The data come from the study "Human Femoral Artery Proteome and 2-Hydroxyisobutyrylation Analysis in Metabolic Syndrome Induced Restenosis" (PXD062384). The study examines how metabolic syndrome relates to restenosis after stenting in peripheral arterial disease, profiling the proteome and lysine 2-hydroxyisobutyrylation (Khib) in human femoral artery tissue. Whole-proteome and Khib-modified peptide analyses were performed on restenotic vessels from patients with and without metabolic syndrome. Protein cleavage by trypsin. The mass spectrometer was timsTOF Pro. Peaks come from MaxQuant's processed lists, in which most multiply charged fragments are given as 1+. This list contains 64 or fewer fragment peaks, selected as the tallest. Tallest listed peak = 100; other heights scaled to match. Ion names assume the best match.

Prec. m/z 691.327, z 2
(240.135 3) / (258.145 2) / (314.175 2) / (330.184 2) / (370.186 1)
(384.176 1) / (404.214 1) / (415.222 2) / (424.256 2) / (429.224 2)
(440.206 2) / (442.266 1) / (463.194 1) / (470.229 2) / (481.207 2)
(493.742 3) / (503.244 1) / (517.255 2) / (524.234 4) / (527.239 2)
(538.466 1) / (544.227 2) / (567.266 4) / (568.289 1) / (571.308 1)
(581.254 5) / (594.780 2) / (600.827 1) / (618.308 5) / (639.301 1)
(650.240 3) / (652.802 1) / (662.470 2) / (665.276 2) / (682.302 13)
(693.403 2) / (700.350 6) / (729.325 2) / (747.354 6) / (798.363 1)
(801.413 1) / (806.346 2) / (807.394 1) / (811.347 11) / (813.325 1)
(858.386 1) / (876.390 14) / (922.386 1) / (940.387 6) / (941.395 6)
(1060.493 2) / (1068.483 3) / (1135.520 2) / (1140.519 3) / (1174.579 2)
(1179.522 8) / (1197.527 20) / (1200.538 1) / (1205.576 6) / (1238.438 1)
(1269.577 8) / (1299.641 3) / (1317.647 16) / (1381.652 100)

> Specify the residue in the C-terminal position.
Arginine, i.e. R.

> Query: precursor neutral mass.
The value is 1380.639 Da, the product of (m/z − 1.00728) and 2.

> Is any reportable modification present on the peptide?
Yes, it bears oxidation on M11.

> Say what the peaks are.
314.175 is b3 | 424.256 is b4-18 | 442.266 is b4 | 517.255 is y5-64 | 524.234 is y4 | 571.308 is b5 | 581.254 is y5 | 665.276 is y6-17 | 682.302 is y6 | 700.350 is b6 | 811.347 is y7 | 876.390 is y8-64 | 922.386 is y8-18 | 940.387 is y8 | 941.395 is y8+i | 1060.493 is b10 | 1068.483 is y9 | 1179.522 is y10-18 | 1197.527 is y10 | 1381.652 is p

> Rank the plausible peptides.
LAEKEETGMAM[+15.9949]R 0.85 / LAEKEETGM[+15.9949]AMR 0.10
These differ only in where the modification sits.

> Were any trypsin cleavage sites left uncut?
1, located after K4.

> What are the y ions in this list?
y4, y5, y6, y7, y8, y9 and y10.